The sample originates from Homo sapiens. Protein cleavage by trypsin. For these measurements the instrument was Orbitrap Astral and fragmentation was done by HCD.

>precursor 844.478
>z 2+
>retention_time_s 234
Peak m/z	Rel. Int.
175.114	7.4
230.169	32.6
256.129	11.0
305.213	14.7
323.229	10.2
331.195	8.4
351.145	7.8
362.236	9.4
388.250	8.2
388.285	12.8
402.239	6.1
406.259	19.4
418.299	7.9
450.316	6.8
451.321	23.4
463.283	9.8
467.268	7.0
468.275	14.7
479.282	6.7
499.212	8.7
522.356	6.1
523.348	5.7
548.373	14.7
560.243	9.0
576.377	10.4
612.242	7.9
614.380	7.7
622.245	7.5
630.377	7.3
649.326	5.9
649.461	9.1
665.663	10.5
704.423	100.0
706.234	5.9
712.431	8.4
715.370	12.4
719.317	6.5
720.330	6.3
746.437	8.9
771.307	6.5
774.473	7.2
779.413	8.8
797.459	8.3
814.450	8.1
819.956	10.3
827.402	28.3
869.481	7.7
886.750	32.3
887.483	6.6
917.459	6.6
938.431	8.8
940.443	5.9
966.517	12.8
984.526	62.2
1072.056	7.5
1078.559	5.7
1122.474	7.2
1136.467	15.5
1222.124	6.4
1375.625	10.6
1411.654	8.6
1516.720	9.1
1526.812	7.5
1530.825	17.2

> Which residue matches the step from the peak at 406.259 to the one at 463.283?
The spacing of 57.024 matches glycine (G), whose residue mass is 57.021.

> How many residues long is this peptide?
10 residues long.

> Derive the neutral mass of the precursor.
In daltons, 1686.941, from (m/z − 1.00728) × 2.

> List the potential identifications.
[TMTpro]-TGLQPGTDYK[TMTpro]
Posterior probability: 99%
Alternative assignments: nothing close

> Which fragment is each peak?
mz,ion
704.42,b4
984.53,y6
451.32,y1
406.26,b1
305.21,cleaved tag
548.37,a3
966.52,y6-H2O
256.13,internal PGT
576.38,b3
463.28,b2
869.48,y5-H2O
614.38,y2
887.48,y5

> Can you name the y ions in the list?
y1, y2, y5 and y6.